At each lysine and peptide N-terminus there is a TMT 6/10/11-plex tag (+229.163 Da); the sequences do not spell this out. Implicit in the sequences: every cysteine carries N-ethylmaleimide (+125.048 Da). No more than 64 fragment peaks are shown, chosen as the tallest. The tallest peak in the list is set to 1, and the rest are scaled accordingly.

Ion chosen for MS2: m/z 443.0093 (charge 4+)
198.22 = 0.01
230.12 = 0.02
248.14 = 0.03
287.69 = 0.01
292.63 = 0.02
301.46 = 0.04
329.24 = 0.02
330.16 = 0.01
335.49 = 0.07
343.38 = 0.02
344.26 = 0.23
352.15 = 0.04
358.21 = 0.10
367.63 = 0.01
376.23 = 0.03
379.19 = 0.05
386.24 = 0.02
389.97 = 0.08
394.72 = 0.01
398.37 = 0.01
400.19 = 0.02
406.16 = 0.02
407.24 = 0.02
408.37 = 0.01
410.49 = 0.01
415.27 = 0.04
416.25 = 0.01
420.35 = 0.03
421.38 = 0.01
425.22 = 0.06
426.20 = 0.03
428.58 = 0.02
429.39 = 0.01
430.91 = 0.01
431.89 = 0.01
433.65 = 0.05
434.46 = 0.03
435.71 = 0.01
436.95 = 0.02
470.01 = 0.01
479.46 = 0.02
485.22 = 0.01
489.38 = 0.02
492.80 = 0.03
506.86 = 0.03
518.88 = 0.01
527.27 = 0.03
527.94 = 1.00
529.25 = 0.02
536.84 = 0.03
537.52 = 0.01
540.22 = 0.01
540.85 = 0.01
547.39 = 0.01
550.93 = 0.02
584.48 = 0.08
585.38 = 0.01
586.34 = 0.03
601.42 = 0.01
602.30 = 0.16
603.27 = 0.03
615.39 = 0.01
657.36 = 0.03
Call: GLTGRPGDAGPQGK (0.95)
Calculated mass: 1767.9997 Da
Precursor mass error: +4.7 ppm
Bond coverage: 2 of 13
From protein: Collagen alpha-1(II) chain (Col2a1, P28481)
Location: 561-574
Species: Mus musculus
Neutral mass: 1768.008 Da
Residues the ladder does not order: G1-A9, G10-G13
What each peak is:
mz,ion
376.23,y1
527.94,b9++
415.27,y2-H2O
416.25,y2-H2O isotope

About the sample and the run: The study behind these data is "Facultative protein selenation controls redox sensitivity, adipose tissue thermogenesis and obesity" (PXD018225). organism=Mus musculus. The enzyme used for digestion was trypsin. Data were collected with CID fragmentation on LTQ Orbitrap Velos. Expect fragment mass errors of up to 0.5 m/z.